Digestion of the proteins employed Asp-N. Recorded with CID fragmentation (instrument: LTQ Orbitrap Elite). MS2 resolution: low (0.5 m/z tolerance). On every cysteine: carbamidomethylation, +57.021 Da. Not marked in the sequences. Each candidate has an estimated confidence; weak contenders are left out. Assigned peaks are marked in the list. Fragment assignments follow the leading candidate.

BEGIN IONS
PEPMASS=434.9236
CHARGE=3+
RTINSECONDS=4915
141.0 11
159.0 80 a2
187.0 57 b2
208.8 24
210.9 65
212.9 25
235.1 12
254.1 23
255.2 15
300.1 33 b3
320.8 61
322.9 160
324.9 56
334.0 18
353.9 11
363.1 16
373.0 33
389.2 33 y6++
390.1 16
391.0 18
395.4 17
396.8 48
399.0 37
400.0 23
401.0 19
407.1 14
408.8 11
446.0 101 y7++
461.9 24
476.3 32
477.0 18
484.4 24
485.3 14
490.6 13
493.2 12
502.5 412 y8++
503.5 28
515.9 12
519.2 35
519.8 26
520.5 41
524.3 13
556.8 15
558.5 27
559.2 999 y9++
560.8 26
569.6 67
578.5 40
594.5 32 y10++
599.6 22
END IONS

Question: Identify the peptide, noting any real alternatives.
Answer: DALILAKKFHF - 0.99

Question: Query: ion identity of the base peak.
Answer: The m/z 559.2 peak is y9++, meaning the last 9 residues (LILAKKFHF), charge 2+.

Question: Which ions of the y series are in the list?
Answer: y6, y7, y8, y9 and y10.

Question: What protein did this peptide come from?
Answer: Glycylpeptide N-tetradecanoyltransferase (nmt1, O43010), residues 394 to 404.